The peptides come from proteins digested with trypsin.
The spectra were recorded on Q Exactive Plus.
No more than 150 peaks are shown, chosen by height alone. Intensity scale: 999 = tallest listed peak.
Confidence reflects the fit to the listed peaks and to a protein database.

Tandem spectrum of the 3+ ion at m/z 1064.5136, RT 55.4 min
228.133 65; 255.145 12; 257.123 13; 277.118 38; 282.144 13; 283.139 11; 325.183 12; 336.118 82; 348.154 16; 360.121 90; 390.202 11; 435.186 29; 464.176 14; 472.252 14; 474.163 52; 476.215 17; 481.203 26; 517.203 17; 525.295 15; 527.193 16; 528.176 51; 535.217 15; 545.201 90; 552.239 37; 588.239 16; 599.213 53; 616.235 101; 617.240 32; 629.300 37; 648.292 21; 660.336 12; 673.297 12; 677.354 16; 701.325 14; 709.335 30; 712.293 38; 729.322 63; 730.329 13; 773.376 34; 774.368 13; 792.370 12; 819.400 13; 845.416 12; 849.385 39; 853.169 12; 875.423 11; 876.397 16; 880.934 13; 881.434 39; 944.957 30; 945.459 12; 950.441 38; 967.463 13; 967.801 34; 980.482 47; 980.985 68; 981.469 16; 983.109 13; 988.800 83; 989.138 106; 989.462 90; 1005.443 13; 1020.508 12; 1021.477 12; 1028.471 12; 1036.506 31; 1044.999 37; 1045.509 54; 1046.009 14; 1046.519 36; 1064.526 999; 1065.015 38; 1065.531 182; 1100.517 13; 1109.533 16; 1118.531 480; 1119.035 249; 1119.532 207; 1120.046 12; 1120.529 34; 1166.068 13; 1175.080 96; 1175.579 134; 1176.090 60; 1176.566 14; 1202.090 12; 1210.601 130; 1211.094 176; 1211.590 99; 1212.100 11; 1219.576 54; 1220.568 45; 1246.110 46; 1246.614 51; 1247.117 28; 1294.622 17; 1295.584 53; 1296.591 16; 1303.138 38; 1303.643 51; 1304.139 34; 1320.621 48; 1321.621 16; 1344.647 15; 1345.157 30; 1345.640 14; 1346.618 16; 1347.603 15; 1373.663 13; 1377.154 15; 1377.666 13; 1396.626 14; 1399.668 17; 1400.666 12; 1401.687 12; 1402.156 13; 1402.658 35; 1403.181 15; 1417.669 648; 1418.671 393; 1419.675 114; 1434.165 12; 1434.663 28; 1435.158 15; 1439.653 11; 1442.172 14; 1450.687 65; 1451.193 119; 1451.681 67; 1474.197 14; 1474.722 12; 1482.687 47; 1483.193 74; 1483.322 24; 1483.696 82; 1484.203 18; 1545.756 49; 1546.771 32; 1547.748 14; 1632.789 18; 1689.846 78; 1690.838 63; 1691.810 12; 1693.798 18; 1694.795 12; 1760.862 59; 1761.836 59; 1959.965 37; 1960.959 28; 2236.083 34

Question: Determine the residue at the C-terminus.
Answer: Arginine, symbol R.

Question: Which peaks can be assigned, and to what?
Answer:
b2	228.13
int(NAA)	257.12
int(FE)	277.12
b3	325.18
int(FEA)	348.15
int(PDM(+15.99))	360.12
int(IFE)	390.20
int(PDM(+15.99)N)	474.16
int(FEAQ)	476.22
int(PDM(+15.99)NA)	545.20
int(PDM(+15.99)NAA)	616.24
int(PDM(+15.99)NAA) M+1	617.24
y5	629.30
y13 2+	709.34
y14 2+	773.38
y6-H2O	774.37
y6	792.37
y16 2+	845.42
y7	849.39
y17 2+	880.93
y18 2+	944.96
y18 2+ M+1	945.46
y8	950.44
y19 2+	980.48
y19 2+ M+1	980.99
y28 3+	988.80
y28 3+ M+1	989.14
y9	1021.48
y20-NH3 2+	1036.51
y20 2+	1045.00
y20 2+ M+1	1045.51
y20 2+ M+2	1046.01
y10-H2O	1100.52
y21-H2O 2+	1109.53
y10	1118.53
y10 M+1	1119.53
y10 M+2	1120.53
y22-H2O 2+	1166.07
y22 2+	1175.08
y22 2+ M+1	1175.58
y22 2+ M+2	1176.09
y23-NH3 2+	1202.09
y23 2+	1210.60
y23 2+ M+1	1211.09
y23 2+ M+2	1211.59
y23 2+ M+3	1212.10
y11	1219.58
y24 2+	1246.11
y24 2+ M+1	1246.61
y24 2+ M+2	1247.12
y25-NH3 2+	1294.62
y25 2+	1303.14
y25 2+ M+1	1303.64
y25 2+ M+2	1304.14
y12	1320.62
y12 M+1	1321.62
b27-H2O 2+	1345.16
y13-H2O	1399.67
y13-H2O M+1	1400.67
y13	1417.67
y13 M+1	1418.67
y13 M+2	1419.68
y27 2+	1434.17
y27 2+ M+1	1434.66
y27 2+ M+2	1435.16
y28-CH4SO 2+	1450.69
y28-CH4SO 2+ M+1	1451.19
y28-NH3 2+	1474.20
y28 2+	1482.69
y28 2+ M+1	1483.19
y28 2+ M+2	1483.70
y28 2+ M+3	1484.20
y14	1545.76
y14 M+1	1546.77
y15	1632.79
y16	1689.85
y16 M+1	1690.84
y17	1760.86
y19	1959.97
y19 M+1	1960.96
y21	2236.08

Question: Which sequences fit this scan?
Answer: NLPDM(+15.99)NAAIFEAQAGSKPTTPATGYSGYFR (prob. 99%)